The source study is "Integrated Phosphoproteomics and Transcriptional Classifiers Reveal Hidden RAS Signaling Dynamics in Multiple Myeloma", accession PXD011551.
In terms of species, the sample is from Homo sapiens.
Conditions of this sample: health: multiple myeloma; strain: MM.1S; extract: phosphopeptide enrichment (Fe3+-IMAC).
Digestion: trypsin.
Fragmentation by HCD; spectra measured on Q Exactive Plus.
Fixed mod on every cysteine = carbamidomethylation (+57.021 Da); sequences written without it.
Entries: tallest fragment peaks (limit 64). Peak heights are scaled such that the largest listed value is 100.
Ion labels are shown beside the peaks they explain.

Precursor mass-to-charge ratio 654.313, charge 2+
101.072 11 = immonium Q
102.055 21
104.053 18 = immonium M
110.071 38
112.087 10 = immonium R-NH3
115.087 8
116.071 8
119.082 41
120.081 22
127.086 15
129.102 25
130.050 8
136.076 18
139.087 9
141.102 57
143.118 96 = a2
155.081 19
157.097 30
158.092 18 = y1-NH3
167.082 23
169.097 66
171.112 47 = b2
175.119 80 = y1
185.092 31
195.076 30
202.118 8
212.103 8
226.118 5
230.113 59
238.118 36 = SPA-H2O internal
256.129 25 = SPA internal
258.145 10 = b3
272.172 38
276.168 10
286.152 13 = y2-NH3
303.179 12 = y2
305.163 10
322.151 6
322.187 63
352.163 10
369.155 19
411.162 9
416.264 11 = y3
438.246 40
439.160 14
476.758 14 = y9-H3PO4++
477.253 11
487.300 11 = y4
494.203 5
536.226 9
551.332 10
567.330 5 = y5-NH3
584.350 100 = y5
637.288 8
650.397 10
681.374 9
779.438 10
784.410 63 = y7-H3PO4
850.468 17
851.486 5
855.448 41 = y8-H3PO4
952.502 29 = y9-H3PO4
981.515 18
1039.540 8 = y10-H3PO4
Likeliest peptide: GLSPAMS(+79.97)PALQR 0.99
Modified residues: phosphorylation on S7; Theoretical neutral mass: 1306.6105 Da; Protein match: Splicing factor ESS-2 homolog (ESS2, Q96DF8); Precursor neutral mass: 1306.611 Da; Residues the ladder does not order: G1-L2, P4-S7